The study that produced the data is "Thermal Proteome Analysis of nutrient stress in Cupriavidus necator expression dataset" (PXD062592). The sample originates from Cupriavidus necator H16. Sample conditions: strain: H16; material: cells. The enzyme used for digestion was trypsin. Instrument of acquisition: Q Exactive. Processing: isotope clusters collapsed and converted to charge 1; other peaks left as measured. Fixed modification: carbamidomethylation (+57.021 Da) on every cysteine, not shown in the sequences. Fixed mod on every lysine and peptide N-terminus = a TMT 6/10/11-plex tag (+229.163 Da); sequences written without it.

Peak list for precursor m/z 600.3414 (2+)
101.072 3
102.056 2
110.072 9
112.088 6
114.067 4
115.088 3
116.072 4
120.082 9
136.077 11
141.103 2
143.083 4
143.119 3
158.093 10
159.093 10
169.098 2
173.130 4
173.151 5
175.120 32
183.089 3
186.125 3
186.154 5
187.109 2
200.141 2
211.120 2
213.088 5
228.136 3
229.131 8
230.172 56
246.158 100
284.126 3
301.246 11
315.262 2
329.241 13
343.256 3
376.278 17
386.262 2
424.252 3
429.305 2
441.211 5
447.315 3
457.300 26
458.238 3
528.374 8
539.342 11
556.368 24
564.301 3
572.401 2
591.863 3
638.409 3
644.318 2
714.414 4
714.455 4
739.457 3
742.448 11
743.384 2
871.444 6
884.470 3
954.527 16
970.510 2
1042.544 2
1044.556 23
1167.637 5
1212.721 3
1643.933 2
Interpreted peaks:
175.120 → y1
246.158 → y2
458.238 → y4
644.318 → y5
743.384 → y6
871.444 → y7
329.241 → b1
457.300 → b2
556.368 → b3
742.448 → b4
954.527 → b6
158.093 → y1-17
229.131 → y2-17
441.211 → y4-17
539.342 → b3-17
301.246 → a1
429.305 → a2
528.374 → a3
714.455 → a4
200.141 → int. QV-28
213.088 → int. PD
228.136 → int. QV
284.126 → int. PDA
101.072 → imm. Q
112.088 → imm. R-17
159.093 → imm. W
230.172 → tag ion
Candidate peptides:
  VQVWPDAR (prob. 99%)
Formula: C52[13C]4H87N14[15N]O14
Bonds covered: 6 of 7
Protein match: DNA topoisomerase 4 subunit B (parE, Q0K8C2)
Location: 172-179
Precursor neutral mass: 1198.668 Da